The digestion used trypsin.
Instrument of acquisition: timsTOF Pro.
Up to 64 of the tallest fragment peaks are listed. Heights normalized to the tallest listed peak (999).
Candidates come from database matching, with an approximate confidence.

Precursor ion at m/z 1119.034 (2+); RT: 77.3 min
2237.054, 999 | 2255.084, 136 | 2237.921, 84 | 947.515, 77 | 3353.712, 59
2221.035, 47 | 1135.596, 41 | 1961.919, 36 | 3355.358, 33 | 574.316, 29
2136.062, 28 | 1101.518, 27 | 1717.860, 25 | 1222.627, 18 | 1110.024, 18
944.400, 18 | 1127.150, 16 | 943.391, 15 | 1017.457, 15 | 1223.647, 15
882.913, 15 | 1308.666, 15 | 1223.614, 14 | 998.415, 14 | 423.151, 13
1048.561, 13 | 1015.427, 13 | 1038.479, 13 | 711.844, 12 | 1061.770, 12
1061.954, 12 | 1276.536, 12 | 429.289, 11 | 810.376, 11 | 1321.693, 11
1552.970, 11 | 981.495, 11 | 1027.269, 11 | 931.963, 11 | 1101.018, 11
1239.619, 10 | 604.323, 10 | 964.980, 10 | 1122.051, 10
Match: LYMNSC(cam)FVSSTPYLQAVEK
How sure: fairly confident
Modified residues: carbamidomethylation on C6; Formula: C100H153N23O31S2; Backbone bonds with an ion: 7 of 18; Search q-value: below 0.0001; From protein: Zona pellucida sperm-binding protein 3 isoform X1 (zp3c, A0A6P6JI82); Location: 285-303; Order taken from the database: L1-F7, P12-L14, Q15-V17, E18-K19
Peak annotations:
2237.054, 999 <precursor> | 2255.084, 136 <?> | 2237.921, 84 <?> | 947.515, 77 <y(8)> | 3353.712, 59 <?>
2221.035, 47 <?> | 1135.596, 41 <y(10)> | 1961.919, 36 <b(17)> | 3355.358, 33 <?> | 574.316, 29 <y(5)>
2136.062, 28 <?> | 1101.518, 27 <?> | 1717.860, 25 <?> | 1222.627, 18 <y(11)> | 1110.024, 18 <precursor-H2O(2+)>
944.400, 18 <?> | 1127.150, 16 <?> | 943.391, 15 <?> | 1017.457, 15 <?> | 1223.647, 15 <?>
882.913, 15 <?> | 1308.666, 15 <?> | 1223.614, 14 <?> | 998.415, 14 <b(8)-NH3> | 423.151, 13 <?>
1048.561, 13 <y(9)> | 1015.427, 13 <b(8)> | 1038.479, 13 <?> | 711.844, 12 <?> | 1061.770, 12 <?>
1061.954, 12 <?> | 1276.536, 12 <?> | 429.289, 11 <?> | 810.376, 11 <?> | 1321.693, 11 <y(12)>
1552.970, 11 <?> | 981.495, 11 <?> | 1027.269, 11 <?> | 931.963, 11 <?> | 1101.018, 11 <?>
1239.619, 10 <?> | 604.323, 10 <?> | 964.980, 10 <?> | 1122.051, 10 <?>